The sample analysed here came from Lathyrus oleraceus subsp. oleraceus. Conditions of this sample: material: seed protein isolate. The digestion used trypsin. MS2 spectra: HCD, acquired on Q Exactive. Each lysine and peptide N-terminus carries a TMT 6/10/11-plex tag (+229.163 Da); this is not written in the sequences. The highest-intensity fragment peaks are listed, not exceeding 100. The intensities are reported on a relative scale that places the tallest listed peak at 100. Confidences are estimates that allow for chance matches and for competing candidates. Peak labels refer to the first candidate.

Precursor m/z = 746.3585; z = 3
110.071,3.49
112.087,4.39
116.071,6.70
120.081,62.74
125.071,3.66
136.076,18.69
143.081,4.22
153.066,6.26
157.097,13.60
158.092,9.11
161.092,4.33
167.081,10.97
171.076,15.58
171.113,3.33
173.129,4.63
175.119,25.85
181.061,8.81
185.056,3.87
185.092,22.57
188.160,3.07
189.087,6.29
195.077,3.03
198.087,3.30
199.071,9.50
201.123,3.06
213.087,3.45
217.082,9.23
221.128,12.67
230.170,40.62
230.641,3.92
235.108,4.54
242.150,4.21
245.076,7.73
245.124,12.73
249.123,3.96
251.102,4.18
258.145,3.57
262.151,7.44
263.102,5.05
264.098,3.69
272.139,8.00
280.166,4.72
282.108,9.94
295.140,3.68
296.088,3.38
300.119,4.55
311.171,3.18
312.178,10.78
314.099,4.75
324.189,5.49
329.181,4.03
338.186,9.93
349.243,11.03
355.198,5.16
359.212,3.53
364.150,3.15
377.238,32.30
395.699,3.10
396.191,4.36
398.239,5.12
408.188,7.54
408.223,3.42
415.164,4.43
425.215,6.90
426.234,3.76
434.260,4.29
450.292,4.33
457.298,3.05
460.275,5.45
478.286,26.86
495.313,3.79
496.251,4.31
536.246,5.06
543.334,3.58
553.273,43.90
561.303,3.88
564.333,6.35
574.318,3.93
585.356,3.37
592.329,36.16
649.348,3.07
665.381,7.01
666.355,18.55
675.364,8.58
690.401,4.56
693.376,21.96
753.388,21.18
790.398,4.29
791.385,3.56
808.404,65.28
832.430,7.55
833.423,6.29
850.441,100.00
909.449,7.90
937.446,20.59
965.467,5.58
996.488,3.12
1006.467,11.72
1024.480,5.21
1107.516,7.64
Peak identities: y1 +R at 175.119 | y2 +S at 262.151 | y3 +Y at 425.215 | y4 +A at 496.251 | y5 +G at 553.273 | y6 +I at 666.355 | y7 +S at 753.388 | y8 +P at 850.441 | y9 +D at 965.467 | b1 +F at 377.238 | b2 +T at 478.286 | b3 +N at 592.329 | b4 +T at 693.376 | b5 +D at 808.404 | b6 +E at 937.446 | b7 +S at 1024.480 | y1-NH3 at 158.092 | y2-NH3 at 245.124 | y3-NH3 at 408.188 | y5-NH3 at 536.246 | y8-H2O at 832.430 | b2-H2O at 460.275 | b3-H2O at 574.318 | b4-H2O at 675.364 | b5-H2O at 790.398 | b7-H2O at 1006.467 | b8-H2O at 1107.516 | a1 at 349.243 | a2 at 450.292 | a3 at 564.333 | a4 at 665.381 | a6 at 909.449 | a7 at 996.488 | internal PS-CO at 157.097 | internal ST-CO at 161.092 | internal PS-H2O at 167.081 | internal ST-H2O at 171.076 | internal IG at 171.113 | internal SI-CO at 173.129 | internal PS at 185.092 | internal ST at 189.087 | internal TD-H2O at 199.071 | internal SI at 201.123 | internal DP at 213.087 | internal TD at 217.082 | internal TF-CO at 221.128 | internal AY at 235.108 | internal IGA at 242.150 | internal DE at 245.076 | internal TF at 249.123 | internal YS at 251.102 | internal SIG at 258.145 | internal FD at 263.102 | internal DPS-H2O at 282.108 | internal DPS at 300.119 | internal SIGA at 329.181 | internal PSIG at 355.198 | internal TFD at 364.150 | internal PSIGA at 426.234 | imm. R-NH3 at 112.087 | imm. F at 120.081 | imm. Y at 136.076 | tag ion at 230.170
Top candidate: FTNTDESTFDPSIGAYSR
Chance of being right: 99%
Next best: none found
Modified residues: only the fixed ones
Theoretical neutral mass: 2236.0487 Da
Precursor error: +2.2 ppm
Protein: Cupin type-1 domain-containing protein (KIW84_024656, A0A9D5BCZ9)
Species: Pisum sativum
Observed mass: 2236.054 Da
Cleavage: one end was not made by the enzyme